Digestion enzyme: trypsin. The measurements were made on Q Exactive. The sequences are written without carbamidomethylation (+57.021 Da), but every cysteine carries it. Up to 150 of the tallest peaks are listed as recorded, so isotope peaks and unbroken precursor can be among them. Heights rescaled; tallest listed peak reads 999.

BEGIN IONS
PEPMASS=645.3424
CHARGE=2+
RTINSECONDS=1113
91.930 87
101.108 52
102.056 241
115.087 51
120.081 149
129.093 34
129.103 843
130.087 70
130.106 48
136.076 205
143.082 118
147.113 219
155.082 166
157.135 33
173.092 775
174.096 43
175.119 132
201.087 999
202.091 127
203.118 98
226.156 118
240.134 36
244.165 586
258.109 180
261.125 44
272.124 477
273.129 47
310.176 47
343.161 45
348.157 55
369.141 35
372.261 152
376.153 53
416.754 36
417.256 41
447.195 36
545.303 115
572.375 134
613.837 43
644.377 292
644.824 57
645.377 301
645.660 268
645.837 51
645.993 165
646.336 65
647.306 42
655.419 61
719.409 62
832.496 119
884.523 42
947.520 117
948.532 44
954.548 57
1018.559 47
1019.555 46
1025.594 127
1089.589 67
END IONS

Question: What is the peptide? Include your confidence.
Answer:
1) AEAADLM[+15.9949]SLKPK: 99%

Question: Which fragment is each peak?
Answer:
101.11: imm K
102.06: imm E
115.09: AA-CO internal
129.10: y1-H2O
130.09: y1-NH3
130.11: y1-H2O M+1
143.08: AA internal
147.11: y1
173.09: a2
174.10: a2 M+1
201.09: b2
202.09: b2 M+1
226.16: y2-H2O
244.17: y2
258.11: AAD internal
261.13: LM[+15.9949] internal
272.12: b3
273.13: b3 M+1
343.16: b4
348.16: LM[+15.9949]S internal
372.26: y3
376.15: DLM[+15.9949] internal
416.75: y7++
545.30: y10++
572.38: y5
719.41: y6
832.50: y7
947.52: y8
1018.56: y9
1019.56: y9 M+1
1025.59: y10-CH4SO
1089.59: y10